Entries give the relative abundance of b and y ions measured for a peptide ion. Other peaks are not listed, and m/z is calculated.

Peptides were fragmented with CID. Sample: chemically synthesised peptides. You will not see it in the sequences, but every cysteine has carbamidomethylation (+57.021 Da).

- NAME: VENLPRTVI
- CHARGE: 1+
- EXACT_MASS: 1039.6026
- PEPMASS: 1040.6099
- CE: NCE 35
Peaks
(343.16) 30 (b3)
(456.25) 20 (b4)
(585.37) 210 (y5)
(698.46) 80 (y6)
(709.40) 140 (b6)
(810.45) 90 (b7)
(812.50) 999 (y7)
(909.52) 110 (b8)
(941.54) 10 (y8)

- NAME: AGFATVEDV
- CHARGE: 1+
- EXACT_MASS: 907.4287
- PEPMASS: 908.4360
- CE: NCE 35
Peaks
(347.17) 51 (b4)
(362.16) 31 (y3)
(448.22) 103 (b5)
(461.22) 31 (y4)
(547.29) 330 (b6)
(562.27) 124 (y5)
(633.31) 72 (y6)
(676.33) 371 (b7)
(780.38) 82 (y7)
(791.36) 999 (b8)

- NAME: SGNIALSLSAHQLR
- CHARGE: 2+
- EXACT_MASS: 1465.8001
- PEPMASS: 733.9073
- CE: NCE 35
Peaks
(259.10) 50 (b3)
(288.20) 40 (y2)
(372.19) 60 (b4)
(412.74) 20 (y7²⁺)
(416.26) 120 (y3)
(443.22) 120 (b5)
(456.26) 20 (y8²⁺)
(512.80) 60 (y9²⁺)
(548.32) 110 (y10²⁺)
(553.32) 360 (y4)
(556.31) 110 (b6)
(590.31) 20 (b12²⁺)
(604.86) 110 (y11²⁺)
(624.36) 330 (y5)
(643.34) 60 (b7)
(661.88) 50 (y12²⁺)
(690.39) 20 (y13²⁺)
(711.39) 709 (y6)
(756.43) 40 (b8)
(824.47) 350 (y7)
(843.46) 60 (b9)
(911.51) 999 (y8)
(914.49) 20 (b10)
(1024.59) 599 (y9)
(1051.55) 110 (b11)
(1095.63) 440 (y10)
(1179.61) 80 (b12)
(1208.71) 20 (y11)
(1292.70) 100 (b13)

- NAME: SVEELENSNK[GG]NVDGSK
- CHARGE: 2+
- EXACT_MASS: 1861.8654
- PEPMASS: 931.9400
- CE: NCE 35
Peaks
(291.17) 230 (y3)
(316.15) 40 (b3)
(406.19) 490 (y4)
(445.19) 220 (b4)
(488.25) 20 (y8²⁺)
(505.26) 160 (y5)
(558.28) 210 (b5)
(588.78) 40 (y10²⁺)
(619.30) 689 (y6)
(653.31) 40 (y11²⁺)
(687.32) 200 (b6)
(709.85) 220 (y12²⁺)
(729.35) 60 (b12²⁺)
(774.37) 240 (y13²⁺)
(786.86) 50 (b13²⁺)
(801.36) 110 (b7)
(815.37) 20 (b14²⁺)
(838.89) 500 (y14²⁺)
(858.89) 50 (b15²⁺)
(861.44) 300 (y7)
(888.39) 270 (b8)
(975.49) 380 (y8)
(1002.44) 70 (b9)
(1062.52) 579 (y9)
(1176.56) 999 (y10)
(1244.58) 290 (b10)
(1305.60) 639 (y11)
(1358.62) 140 (b11)
(1418.69) 200 (y12)
(1457.69) 290 (b12)
(1547.73) 50 (y13)
(1572.71) 440 (b13)
(1629.74) 40 (b14)
(1676.77) 30 (y14)
(1716.77) 80 (b15)